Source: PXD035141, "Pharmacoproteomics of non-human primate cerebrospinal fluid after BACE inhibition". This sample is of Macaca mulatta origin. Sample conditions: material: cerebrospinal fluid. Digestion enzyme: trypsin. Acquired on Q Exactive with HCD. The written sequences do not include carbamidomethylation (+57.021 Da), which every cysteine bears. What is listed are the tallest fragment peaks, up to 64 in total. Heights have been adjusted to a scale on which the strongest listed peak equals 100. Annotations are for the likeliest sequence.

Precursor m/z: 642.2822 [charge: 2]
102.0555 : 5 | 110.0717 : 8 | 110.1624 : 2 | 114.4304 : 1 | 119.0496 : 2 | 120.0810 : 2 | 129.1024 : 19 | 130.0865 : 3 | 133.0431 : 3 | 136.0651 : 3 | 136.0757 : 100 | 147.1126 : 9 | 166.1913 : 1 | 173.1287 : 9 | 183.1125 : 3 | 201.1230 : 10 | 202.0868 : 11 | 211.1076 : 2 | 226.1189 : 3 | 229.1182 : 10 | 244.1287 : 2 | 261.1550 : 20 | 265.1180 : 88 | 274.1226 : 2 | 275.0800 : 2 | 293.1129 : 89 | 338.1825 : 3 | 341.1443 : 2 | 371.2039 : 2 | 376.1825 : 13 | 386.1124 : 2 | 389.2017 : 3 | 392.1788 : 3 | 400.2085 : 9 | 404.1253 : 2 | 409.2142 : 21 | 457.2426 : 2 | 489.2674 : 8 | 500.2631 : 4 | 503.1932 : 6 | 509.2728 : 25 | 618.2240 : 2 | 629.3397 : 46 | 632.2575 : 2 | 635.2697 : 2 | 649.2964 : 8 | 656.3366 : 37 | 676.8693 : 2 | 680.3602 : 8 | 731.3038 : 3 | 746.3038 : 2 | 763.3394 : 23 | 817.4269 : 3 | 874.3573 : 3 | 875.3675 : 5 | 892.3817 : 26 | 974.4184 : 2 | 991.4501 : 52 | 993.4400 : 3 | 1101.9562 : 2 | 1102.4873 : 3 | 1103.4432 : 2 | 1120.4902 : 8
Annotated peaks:
m/z 147.1126: y1 +K
m/z 261.1550: y2 +N
m/z 376.1825: y3 +D
m/z 489.2674: y4 +L
m/z 649.2964: y5 +C
m/z 763.3394: y6 +N
m/z 892.3817: y7 +E
m/z 991.4501: y8 +V
m/z 1120.4902: y9 +E
m/z 293.1129: b2 +YE
m/z 392.1788: b3 +V
m/z 635.2697: b5 +EN
m/z 129.1024: y1-H2O
m/z 130.0865: y1-NH3
m/z 244.1287: y2-NH3
m/z 974.4184: y8-NH3
m/z 1102.4873: y9-H2O
m/z 265.1180: a2
m/z 201.1230: EV-CO internal
m/z 211.1076: EV-H2O internal
m/z 229.1182: EV internal
m/z 274.1226: CL internal
m/z 275.0800: NC internal
m/z 386.1124: ENC-H2O internal
m/z 404.1253: ENC internal
m/z 503.1932: VENC internal
m/z 102.0555: Imm-E
m/z 133.0431: Imm-C(cam)
m/z 136.0757: Imm-Y
Putative peptide: YEVENCLDNK
Assignment confidence: very high, 99%
Lower-ranked matches: none
Mods: only the fixed ones; Formula: C53H82N14O21S; Bond coverage: 9 of 9; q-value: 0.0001; Precursor neutral mass: 1282.550 Da; Order not shown by the fragments: none